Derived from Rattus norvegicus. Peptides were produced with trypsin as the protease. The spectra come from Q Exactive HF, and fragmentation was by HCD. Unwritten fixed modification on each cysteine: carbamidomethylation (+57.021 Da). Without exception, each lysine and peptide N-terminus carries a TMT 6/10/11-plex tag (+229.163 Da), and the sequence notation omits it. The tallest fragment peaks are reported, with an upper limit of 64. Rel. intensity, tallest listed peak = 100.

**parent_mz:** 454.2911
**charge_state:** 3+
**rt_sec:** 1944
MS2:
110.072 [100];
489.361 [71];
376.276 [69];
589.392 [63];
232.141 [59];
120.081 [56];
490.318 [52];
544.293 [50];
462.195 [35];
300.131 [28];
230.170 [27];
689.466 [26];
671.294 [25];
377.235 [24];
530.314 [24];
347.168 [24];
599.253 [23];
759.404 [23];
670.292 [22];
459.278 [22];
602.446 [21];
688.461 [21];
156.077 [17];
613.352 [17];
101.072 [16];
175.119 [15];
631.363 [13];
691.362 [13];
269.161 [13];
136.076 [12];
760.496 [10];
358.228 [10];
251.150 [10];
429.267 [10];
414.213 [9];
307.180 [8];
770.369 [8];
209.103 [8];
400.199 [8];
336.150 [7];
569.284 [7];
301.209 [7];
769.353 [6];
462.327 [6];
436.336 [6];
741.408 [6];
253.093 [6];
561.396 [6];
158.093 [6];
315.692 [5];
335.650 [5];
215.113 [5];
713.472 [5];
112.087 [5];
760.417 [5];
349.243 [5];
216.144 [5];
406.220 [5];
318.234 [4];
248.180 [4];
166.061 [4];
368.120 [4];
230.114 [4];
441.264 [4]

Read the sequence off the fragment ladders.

Taking the precursor at m/z 454.2911 with its charge of 3+, we get a neutral mass of 1359.851 Da.

y ladder, read from the C-terminal end, beginning with water plus a proton (19.018):
y1 376.276: +357.258 = K(+229.16)
y2 489.361: +113.085 = L/I
y3 602.446: +113.085 = L/I
Last y ion to whole peptide (MH+): 758.41 = a gap of unknown composition

b series, read from the N-terminus, starting from a proton (1.007):
b1 358.228: +357.221 = Q with the terminal +229.16
b2 459.278: +101.050 = T
b3 530.314: +71.036 = A
b4 631.363: +101.049 = T

Joining the ladders at b 631.363 and y 602.446: 128.06 = Q

The matching sequence is QTATQLLK, which has a calculated mass of 1359.849 Da. Caveat: nothing in these steps tells L from I.

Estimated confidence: almost certain, 99%
Identified fragments: 489.361 y2+, 376.276 y1+, 230.170 whole tag, 530.314 b3+, 459.278 b2+, 602.446 y3+, 613.352 b4-H2O+, 101.072 immonium Q, 631.363 b4+, 358.228 b1+, 741.408 b5-H2O+, 713.472 y4-NH3+, 441.264 b2-H2O+
Probable second peptide in the scan: FLVVAHDDGR, charge 3, m/z 453.25; its peaks: 175.119 y1+, 232.141 y2+, 347.168 y3+, 462.195 y4+, 589.392 b3+, 599.253 y5+, 670.292 y6+, 688.461 b4+